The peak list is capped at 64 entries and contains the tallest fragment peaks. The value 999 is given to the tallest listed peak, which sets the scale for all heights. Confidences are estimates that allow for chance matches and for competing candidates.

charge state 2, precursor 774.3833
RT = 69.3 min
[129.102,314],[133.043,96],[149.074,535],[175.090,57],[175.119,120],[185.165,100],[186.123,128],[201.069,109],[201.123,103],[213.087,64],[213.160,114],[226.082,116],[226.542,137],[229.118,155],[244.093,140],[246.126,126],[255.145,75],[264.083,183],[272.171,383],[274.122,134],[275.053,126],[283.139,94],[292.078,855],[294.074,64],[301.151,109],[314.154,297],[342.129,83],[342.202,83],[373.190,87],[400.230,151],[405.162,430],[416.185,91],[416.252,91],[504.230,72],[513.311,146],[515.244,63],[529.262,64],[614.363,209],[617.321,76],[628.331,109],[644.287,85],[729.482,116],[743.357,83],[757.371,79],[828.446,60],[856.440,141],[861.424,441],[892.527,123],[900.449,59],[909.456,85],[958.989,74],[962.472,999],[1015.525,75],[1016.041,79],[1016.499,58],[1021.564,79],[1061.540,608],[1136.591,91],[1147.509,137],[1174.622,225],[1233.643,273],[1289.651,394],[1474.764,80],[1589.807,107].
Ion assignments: y1 at 175.119; y7 at 892.527; y8 at 1021.564; y9 at 1136.591; y10 at 1233.643; y10++ at 617.321; b2 at 244.093; b2-H2O at 226.082
Rank 1: ENAPDEYSLILQR
Match confidence: 0.75
Neutral mass: 1546.752 Da

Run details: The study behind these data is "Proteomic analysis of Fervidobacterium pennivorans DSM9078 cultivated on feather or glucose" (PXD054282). Sample origin: Fervidobacterium pennivorans DSM 9078. The sample: strain: DSM 9078; genome: CP003260. The peptides come from proteins digested with trypsin. MS used: Orbitrap Exploris 480.